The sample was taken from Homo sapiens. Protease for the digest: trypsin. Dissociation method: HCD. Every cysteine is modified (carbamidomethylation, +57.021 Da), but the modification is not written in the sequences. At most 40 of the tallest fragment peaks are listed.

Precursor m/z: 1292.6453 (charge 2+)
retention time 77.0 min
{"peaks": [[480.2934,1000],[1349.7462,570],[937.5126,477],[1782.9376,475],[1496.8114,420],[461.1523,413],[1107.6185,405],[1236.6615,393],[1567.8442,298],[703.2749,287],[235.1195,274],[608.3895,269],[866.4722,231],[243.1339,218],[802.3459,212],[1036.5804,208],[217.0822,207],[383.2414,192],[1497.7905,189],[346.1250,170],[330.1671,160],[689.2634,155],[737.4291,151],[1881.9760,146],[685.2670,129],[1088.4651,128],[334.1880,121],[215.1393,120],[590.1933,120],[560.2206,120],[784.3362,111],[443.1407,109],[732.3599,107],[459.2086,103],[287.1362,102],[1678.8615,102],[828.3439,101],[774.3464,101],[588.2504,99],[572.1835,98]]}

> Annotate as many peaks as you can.
ion	m/z
y3	383.2414
y4	480.2934
y5	608.3895
y6	737.4291
y7	866.4722
y8	937.5126
y9	1036.5804
y10	1107.6185
y11	1236.6615
y12	1349.7462
y13	1496.8114
y14	1567.8442
y16	1782.9376
b2	243.1339
b3	330.1671
b4	459.2086
b5	588.2504
b6	703.2749
b7	802.3459
b10	1088.4651
y15-NH3	1678.8615
b6-H2O	685.2670
b7-H2O	784.3362
a2	215.1393
a7	774.3464
internal ES	217.0822
internal PH	235.1195
internal SQA	287.1362
internal PHV	334.1880
internal ESE	346.1250
internal SEED	461.1523

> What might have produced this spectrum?
LESEEDVSQAFLEAVAEEKPHVK [99%]

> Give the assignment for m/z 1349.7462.
m/z 1349.7462 is assigned as y12, that is, the last 12 residues (LEAVAEEKPHVK), charge 1+.